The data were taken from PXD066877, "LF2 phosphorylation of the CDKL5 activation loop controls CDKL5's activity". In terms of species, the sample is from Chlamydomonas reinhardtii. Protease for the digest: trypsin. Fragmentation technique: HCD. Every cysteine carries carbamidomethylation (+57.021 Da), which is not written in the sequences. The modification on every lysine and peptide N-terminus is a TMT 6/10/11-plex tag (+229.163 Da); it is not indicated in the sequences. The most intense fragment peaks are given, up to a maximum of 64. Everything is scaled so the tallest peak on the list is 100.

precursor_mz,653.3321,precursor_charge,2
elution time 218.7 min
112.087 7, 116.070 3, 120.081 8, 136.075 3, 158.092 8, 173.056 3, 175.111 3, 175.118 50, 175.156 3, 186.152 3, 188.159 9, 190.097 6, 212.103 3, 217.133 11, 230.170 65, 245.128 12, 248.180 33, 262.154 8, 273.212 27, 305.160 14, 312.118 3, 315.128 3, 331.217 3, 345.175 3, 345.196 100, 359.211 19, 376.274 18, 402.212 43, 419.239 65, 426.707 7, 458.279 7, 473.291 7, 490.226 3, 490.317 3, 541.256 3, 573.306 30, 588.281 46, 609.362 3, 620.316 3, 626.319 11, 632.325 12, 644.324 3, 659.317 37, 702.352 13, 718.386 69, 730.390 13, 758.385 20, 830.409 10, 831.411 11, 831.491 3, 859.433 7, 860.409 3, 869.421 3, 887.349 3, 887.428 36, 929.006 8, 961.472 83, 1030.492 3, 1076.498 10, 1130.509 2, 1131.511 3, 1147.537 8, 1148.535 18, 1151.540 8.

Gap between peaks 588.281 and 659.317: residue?
Peak-to-peak difference 71.036; matches alanine (A), residue mass 71.037.

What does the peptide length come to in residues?
Length: 10 residues.

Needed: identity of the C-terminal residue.
Arginine, R.

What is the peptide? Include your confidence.
  DGADAVEPFR: highly likely

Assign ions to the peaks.
112.087 Imm-R-NH3; 120.081 Imm-F; 158.092 y_1-NH3+; 175.118 y_1+; 217.133 internal PF-CO; 230.170 cleaved tag; 245.128 internal PF; 305.160 y_2-NH3+; 315.128 internal GADA; 345.196 b_1+; 419.239 y_3+; 588.281 b_4+; 644.324 prec-H2O++; 659.317 b_5+; 718.386 y_6+; 730.390 a_6+; 758.385 b_6+; 859.433 a_7+; 869.421 b_7-H2O+; 887.428 b_7+; 961.472 y_9+

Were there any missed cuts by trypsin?
Zero missed sites.

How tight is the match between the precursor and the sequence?
Compared with the calculated m/z (653.3355), the error amounts to -5.1 ppm.

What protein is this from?
Nucleoside diphosphate kinase (CHLRE_12g558700v5, A8JGW5), residues 315 to 324.